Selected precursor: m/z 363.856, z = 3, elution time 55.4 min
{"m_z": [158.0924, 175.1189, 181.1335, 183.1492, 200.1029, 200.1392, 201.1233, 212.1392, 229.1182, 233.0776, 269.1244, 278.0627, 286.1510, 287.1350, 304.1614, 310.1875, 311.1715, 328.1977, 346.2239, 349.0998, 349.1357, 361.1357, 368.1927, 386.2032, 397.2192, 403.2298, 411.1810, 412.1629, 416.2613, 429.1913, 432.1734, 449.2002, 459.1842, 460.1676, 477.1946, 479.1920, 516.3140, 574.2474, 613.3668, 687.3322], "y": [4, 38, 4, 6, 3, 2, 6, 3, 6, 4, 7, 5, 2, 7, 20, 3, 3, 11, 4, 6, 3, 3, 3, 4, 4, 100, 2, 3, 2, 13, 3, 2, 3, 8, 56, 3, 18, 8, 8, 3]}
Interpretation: KAQC[+45.9877]PIVER
How sure: almost certain
PTMs: methylthio (MMTS) blocking on C4 | Calculated monoisotopic mass: 1088.5471 Da | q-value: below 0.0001 | Order not fixed by the main ion series: K1-A2
Annotation:
y_1-NH3: 158.0924
y_1: 175.1189
internal AQ: 200.1029
b_2: 200.1392
internal VE-CO: 201.1233
internal VE: 229.1182
internal QC[+45.9877]: 278.0627
y_2-H2O: 286.1510
y_2-NH3: 287.1350
y_2: 304.1614
b_3-H2O: 310.1875
b_3-NH3: 311.1715
b_3: 328.1977
internal AQC[+45.9877]: 349.0998
y_3-NH3: 386.2032
y_3: 403.2298
a_4: 449.2002
b_4-H2O: 459.1842
b_4-NH3: 460.1676
b_4: 477.1946
y_4: 516.3140
b_5: 574.2474
y_5: 613.3668
b_6: 687.3322

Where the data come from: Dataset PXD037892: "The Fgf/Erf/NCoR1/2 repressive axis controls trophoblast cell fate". The sample originates from Mus musculus. Conditions of this sample: strain: TSGFP trophoblast stem cell line; material: trophoblast stem cells; genotype: Tbl1x-3xFlag overexpression; treatment: PD0325901; dose: 3 µM; extract: anti-FLAG co-immunoprecipitation of nuclear extract, on-bead digest; method: Orbitrap Fusion Lumos. Cleaved with trypsin. The fragments were produced by HCD.